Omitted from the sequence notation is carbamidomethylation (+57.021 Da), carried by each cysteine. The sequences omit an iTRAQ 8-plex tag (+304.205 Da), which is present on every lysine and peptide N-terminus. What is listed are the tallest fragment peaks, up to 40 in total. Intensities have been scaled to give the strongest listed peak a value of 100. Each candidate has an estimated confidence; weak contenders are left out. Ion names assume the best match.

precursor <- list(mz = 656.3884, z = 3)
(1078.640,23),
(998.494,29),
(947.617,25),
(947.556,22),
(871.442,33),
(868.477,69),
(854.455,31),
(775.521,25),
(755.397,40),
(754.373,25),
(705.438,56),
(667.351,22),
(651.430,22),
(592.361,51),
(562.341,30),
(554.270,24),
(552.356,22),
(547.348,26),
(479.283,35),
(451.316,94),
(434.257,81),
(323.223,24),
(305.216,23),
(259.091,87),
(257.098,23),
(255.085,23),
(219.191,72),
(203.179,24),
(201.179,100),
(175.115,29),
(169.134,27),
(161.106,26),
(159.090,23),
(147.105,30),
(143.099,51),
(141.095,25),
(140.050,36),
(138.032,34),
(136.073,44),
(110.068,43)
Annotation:
* 451.316 = y1
* 479.283 = b2
* 592.361 = b3
* 705.438 = b4
* 947.556 = b6
* 562.341 = y2-NH3
Assignment: SSLLLEMNPVQK, probable
Modifications: only the fixed ones
Error: +2.6 ppm
Share of listed intensity explained: 19%
Cleavages seen: 5 of 11
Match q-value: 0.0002
Organism: Arachis hypogaea
Order taken from the database: S1-S2, L5-E6, M7-Q11

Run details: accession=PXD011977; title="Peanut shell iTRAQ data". Biological source: Arachis hypogaea. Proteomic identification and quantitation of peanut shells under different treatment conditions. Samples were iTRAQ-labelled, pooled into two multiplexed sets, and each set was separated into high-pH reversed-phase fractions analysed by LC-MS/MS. Recorded for this sample: run type: fraction series; material: shell; extract: high-pH reversed-phase peptide fraction; itraq channels: mixed treatment conditions. The digesting enzyme was trypsin. Mass spectrometer used: TripleTOF 5600.